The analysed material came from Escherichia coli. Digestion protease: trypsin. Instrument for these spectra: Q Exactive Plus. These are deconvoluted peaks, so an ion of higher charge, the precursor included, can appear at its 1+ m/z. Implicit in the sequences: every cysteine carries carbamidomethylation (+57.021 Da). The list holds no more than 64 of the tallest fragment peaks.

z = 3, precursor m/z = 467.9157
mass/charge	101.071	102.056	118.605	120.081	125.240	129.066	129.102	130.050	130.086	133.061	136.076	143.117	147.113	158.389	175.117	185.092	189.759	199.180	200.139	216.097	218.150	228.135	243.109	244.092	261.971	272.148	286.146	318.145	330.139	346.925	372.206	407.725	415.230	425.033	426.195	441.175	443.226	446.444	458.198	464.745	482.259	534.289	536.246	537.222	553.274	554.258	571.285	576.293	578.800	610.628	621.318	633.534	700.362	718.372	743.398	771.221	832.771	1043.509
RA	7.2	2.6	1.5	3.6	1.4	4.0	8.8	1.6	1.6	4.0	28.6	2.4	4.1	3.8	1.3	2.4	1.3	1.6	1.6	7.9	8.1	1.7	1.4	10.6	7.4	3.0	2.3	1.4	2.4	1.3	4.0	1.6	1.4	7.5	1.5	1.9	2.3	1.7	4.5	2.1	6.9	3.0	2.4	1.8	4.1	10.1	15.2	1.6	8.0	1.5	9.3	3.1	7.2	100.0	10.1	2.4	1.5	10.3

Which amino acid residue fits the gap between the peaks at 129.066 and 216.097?
The separation is 87.031, consistent with serine (S) at residue mass 87.032.

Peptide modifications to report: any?
No, nothing to report.

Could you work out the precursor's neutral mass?
A neutral mass of 1400.725 Da follows from (m/z − 1.00728) × 3.

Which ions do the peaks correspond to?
{"y8": 718.37, "b6": 571.29, "b6-NH3": 554.26, "y7": 621.32, "y1-H2O": 129.10, "y2": 218.15, "b3": 216.10, "a2": 101.07, "y8-H2O": 700.36, "b5": 458.20, "y1": 147.11, "b6-H2O": 553.27, "b2": 129.07, "y6": 534.29, "internal-PS": 185.09, "internal-SQN": 330.14, "internal-SQNI": 443.23, "b5-NH3": 441.18, "internal-NI": 228.14, "y1-NH3": 130.09, "y2-H2O": 200.14, "y9-NH3++": 407.73, "internal-QN": 243.11}

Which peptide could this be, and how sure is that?
GASQNIIPSSTGAAK
Assignment confidence: 99%
Lower-ranked matches: nothing close